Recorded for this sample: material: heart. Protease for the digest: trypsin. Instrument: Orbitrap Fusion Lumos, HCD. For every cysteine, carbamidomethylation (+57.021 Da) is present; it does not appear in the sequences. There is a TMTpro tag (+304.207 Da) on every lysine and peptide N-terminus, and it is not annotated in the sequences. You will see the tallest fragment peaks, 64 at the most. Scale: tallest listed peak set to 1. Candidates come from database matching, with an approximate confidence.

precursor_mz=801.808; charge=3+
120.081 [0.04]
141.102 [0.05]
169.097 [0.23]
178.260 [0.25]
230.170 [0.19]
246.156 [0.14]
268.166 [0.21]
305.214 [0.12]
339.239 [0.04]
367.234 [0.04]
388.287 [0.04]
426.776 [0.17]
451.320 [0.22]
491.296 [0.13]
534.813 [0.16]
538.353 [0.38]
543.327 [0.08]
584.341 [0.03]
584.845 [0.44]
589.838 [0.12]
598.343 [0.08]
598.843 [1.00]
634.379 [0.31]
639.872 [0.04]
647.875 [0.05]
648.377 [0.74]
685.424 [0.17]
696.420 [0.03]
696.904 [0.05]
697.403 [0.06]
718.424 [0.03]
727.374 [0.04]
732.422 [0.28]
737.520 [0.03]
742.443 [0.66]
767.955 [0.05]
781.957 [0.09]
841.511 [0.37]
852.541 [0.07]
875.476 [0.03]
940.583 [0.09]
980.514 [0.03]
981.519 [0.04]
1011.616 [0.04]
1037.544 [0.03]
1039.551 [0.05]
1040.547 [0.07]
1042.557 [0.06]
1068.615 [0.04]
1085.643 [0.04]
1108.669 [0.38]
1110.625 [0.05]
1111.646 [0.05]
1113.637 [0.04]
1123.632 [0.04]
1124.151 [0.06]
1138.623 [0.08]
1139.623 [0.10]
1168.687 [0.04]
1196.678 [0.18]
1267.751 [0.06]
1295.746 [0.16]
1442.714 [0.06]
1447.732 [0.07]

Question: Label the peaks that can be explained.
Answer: y1 (451.320), y2 (538.353), y3 (685.424), y4 (742.443), y5 (841.511), y6 (940.583), y7 (1011.616), y8 (1108.669), b1 (737.520), b2 (852.541), b2++ (426.776), b3++ (491.296), b4 (1068.615), b4++ (534.813), b5 (1196.678), b5++ (598.843), b6 (1295.746), b6++ (648.377), b7++ (696.904), b8++ (732.422), b9++ (781.957), b5-H2O++ (589.838), a5 (1168.687), a6 (1267.751), int(PA-CO) (141.102), int(PA) (169.097), int(VPA) (268.166), int(VPAV) (367.234), immonium F (120.081), whole tag (305.214), b7++ isotope (697.403)

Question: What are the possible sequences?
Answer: KDESQVPAVVGFSK
P(correct): 99%
Competing matches: none found

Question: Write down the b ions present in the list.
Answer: b1, b2, b3, b4, b5, b6, b7, b8 and b9.

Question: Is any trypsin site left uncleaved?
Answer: Uncut after K1; total 1.